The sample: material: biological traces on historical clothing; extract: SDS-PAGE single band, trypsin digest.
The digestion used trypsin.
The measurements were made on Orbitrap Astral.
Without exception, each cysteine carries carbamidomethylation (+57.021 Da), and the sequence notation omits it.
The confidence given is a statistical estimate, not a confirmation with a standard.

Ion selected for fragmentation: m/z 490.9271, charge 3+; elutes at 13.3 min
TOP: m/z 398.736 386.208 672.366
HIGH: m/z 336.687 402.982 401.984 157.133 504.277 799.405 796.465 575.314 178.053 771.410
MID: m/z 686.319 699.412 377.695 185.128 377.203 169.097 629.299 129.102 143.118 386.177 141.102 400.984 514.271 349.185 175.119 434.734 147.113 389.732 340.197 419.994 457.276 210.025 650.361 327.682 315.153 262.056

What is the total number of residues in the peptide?
13 residues.

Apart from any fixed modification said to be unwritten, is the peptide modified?
No reportable modification.

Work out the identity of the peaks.
175.119 y1+ +R, 504.277 y4+ +TVE, 575.314 y5+ +A, 672.366 y6+ +P, 336.687 y6++, 386.177 b3+ +RND, 514.271 b4+ +K, 629.299 b5+ +D, 315.153 b5++, 686.319 b6+ +G, 799.405 b7+ +I, 327.682 y6-H2O++, 771.410 a7+, 141.102 int PA-CO, 169.097 int PA

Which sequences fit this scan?
1) RNDKDGIPATVER	very strong

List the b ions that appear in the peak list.
b3, b4, b5, b6 and b7.

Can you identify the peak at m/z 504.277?
m/z 504.277 is y4+: the last 4 residues (TVER), charge 1+.

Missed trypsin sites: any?
2 missed: after R1 and K4.